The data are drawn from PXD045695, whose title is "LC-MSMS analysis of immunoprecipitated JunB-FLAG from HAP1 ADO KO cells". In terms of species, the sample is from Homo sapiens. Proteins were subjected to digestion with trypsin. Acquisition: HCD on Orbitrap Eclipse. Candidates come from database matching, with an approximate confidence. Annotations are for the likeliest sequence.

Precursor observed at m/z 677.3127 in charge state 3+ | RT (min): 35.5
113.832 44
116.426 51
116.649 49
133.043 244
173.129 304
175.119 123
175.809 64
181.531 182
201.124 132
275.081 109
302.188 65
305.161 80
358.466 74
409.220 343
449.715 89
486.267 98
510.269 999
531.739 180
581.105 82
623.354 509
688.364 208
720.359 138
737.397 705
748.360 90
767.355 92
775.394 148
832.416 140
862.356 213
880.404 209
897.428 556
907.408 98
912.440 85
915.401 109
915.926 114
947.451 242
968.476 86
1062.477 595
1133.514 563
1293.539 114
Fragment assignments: 133.04 [imm(C(cam))]; 173.13 [a(2)]; 175.12 [y(1)]; 201.12 [b(2)]; 275.08 [C(+57.02)N internal]; 305.16 [y(2)-NH3]; 409.22 [y(3)]; 486.27 [b(4)]; 510.27 [y(4)]; 531.74 [b(10)++]; 623.35 [y(5)]; 688.36 [b(6)]; 720.36 [y(6)-NH3]; 737.40 [y(6)]; 775.39 [b(7)]; 832.42 [b(8)]; 880.40 [y(7)-NH3]; 897.43 [y(7)]; 915.40 [y(16)++]; 947.45 [b(9)]; 968.48 [y(8)]; 1062.48 [b(10)]; 1133.51 [b(11)]; 1293.54 [b(12)]
Proposed peptides:
1) SLERTTSGDDAC(+57.02)NLTSFR (very strong, 99%)
Monoisotopic mass: 2028.9171 Da
Precursor error: -0.4 ppm
Matched intensity: 83%
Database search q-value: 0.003
Precursor neutral mass: 2028.916 Da
Residues the ladder does not order: S1-L2, E3-R4, S16-F17